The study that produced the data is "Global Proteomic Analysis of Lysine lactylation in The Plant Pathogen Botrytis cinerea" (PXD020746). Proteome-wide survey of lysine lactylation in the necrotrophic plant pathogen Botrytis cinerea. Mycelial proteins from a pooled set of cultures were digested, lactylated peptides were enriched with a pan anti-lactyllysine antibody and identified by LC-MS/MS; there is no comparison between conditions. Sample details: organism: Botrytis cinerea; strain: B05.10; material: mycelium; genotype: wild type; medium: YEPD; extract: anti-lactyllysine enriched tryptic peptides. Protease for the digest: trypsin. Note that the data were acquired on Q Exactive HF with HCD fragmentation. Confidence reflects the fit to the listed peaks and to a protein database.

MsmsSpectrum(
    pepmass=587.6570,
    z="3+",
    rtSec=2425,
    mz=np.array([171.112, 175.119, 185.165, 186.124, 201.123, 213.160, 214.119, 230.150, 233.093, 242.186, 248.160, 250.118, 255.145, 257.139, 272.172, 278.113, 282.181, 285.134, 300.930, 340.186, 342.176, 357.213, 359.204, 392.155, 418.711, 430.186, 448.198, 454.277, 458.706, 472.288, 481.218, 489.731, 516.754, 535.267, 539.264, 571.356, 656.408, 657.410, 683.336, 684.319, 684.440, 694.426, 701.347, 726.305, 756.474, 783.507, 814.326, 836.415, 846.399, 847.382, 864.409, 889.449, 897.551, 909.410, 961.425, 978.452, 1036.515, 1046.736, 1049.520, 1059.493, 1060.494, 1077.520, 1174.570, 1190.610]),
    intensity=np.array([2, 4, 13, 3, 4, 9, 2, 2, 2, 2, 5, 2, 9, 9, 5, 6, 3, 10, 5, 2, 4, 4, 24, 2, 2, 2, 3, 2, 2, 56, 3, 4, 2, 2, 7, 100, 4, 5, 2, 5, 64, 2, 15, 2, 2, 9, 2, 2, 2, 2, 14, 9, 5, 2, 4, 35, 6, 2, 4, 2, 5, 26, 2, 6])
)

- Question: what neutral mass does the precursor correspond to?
  The value is 1759.949 Da, the product of (m/z − 1.00728) and 3.

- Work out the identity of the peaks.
  175.119: y1+ | 272.172: y2+ | 359.204: y3+ | 472.288: y4+ | 571.356: y5+ | 684.440: y6+ | 783.507: y7+ | 897.551: y8+ | 242.186: b2+ | 357.213: b3+ | 701.347: b6+ | 864.409: b7+ | 978.452: b8+ | 489.731: b8++ | 1077.520: b9+ | 539.264: b9++ | 1190.610: b10+ | 255.145: y2-NH3+ | 342.176: y3-NH3+ | 454.277: y4-H2O+ | 340.186: b3-NH3+ | 683.336: b6-H2O+ | 684.319: b6-NH3+ | 846.399: b7-H2O+ | 847.382: b7-NH3+ | 961.425: b8-NH3+ | 481.218: b8-NH3++ | 1060.494: b9-NH3+ | 836.415: a7+ | 1049.520: a9+ | 185.165: VI-CO internal | 186.124: NV-CO internal | 201.123: IS internal | 213.160: VI internal | 214.119: NV internal | 250.118: NY-CO internal | 278.113: NY internal | 392.155: NYN internal

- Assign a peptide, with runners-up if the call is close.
  KLDTENYNVIVISPR
Reliability: 99%
Probably mixed in: HFYFMSLTK, 2+, precursor 587.29. Ions: 248.160: y2+ | 285.134: b2+ | 448.198: b3+ | 726.305: b5+ | 889.449: y7+ | 1036.515: y8+